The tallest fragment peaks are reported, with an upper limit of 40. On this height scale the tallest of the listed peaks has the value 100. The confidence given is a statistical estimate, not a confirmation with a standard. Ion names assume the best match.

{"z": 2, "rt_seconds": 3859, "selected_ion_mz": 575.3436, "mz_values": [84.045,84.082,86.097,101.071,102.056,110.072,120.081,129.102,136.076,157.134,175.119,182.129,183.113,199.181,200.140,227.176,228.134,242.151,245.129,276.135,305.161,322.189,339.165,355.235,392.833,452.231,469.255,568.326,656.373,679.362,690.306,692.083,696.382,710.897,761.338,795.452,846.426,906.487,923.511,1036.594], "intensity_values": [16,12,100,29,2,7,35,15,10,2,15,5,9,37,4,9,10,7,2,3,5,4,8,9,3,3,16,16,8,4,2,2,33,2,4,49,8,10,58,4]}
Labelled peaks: 84.045: Imm-Q-NH3, 86.097: Imm-L/I, 101.071: Imm-Q, 120.081: Imm-F, 175.119: y1, 199.181: a2, 200.140: QV-CO internal, 227.176: b2, 228.134: QV internal, 242.151: LQ internal, 305.161: y2-NH3, 322.189: y2, 355.235: b3, 452.231: y3-NH3, 469.255: y3, 568.326: y4, 679.362: y5-NH3, 696.382: y5, 795.452: y6, 906.487: y7-NH3, 923.511: y7, 1036.594: y8
Putative IDs:
#1 LLQVQVFFR 99%
Modified residues: none
Formula: C56H88N14O12
Protein: 2-phosphoxylose phosphatase 1 (A0A3Q0KN94)
Organism: Schistosoma mansoni

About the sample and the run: The specimen is from Schistosoma mansoni. Recorded for this sample: material: esophageal fragment; time: adult, 45 days after mouse infection. Peptides were produced with trypsin as the protease.